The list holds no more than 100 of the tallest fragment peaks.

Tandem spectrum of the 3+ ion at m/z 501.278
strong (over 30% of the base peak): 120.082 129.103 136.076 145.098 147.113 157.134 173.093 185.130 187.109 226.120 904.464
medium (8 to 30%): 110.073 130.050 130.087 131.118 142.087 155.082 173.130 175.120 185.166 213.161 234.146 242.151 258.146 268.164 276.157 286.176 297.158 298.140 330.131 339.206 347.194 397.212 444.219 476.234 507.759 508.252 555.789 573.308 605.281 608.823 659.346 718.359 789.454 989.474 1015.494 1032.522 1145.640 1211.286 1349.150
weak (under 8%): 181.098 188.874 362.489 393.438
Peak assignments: 147.113 = y1 +K; 276.157 = y2 +E; 347.194 = y3 +A; 476.234 = y4 +E; 605.281 = y5 +E; 718.359 = y6 +L; 904.464 = y7 +K[Carboxymethyl]; 1032.522 = y8 +Q; 573.308 = y9^2 +L; 608.823 = y10^2 +A; 659.346 = y11^2 +T; 185.130 = b2 +LA; 286.176 = b3 +T; 129.103 = y1-H2O; 130.087 = y1-NH3; 258.146 = y2-H2O; 444.219 = y7-NH3^2; 1015.494 = y8-NH3; 507.759 = y8-H2O^2; 508.252 = y8-NH3^2; 268.164 = b3-H2O; 339.206 = b4-H2O; 157.134 = a2; 145.098 = internal AT-CO; 155.082 = internal AT-H2O; 173.093 = internal AT; 242.151 = internal LQ; 330.131 = internal EEA
Leading candidate: LATALQK[Carboxymethyl]LEEAEK - 75%

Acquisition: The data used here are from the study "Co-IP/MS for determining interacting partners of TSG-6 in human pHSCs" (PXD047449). Source species: Homo sapiens. The sample: material: primary hepatic stellate cells; treatment: recombinant His-tagged TSG-6; time: 2 h; extract: anti-His tag co-immunoprecipitation. The sample was digested using trypsin. Tandem mass spectra were obtained on Orbitrap Fusion by means of HCD fragmentation.